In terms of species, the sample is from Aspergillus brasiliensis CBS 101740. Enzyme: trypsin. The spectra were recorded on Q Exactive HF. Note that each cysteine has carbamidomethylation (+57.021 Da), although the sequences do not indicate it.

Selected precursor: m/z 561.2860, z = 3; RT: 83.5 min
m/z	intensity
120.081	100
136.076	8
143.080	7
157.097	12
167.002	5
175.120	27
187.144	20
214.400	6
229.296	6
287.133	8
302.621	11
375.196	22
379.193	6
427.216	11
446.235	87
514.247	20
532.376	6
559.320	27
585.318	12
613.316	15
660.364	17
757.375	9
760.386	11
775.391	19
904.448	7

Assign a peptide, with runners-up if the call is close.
{"SPTLDVFFDTIAAER": 0.99}

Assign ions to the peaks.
{"175.120": "y1", "375.196": "y3", "446.235": "y4", "559.320": "y5", "660.364": "y6", "775.391": "y7", "514.247": "b5", "613.316": "b6", "760.386": "b7", "287.133": "y2-NH3", "757.375": "y7-H2O", "379.193": "y7-H2O²⁺", "904.448": "y8-H2O", "157.097": "a2", "585.318": "a6", "143.080": "int. AA", "427.216": "int. PTLD", "120.081": "imm. F"}

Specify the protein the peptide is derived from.
Nephrocystin 3-like N-terminal domain-containing protein (ASPBRDRAFT_162737, A0A1L9U5M6), residues 48 to 62.

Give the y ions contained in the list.
y1, y3, y4, y5, y6 and y7.

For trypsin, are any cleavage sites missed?
Missed cleavages: none.

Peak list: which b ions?
b5, b6 and b7.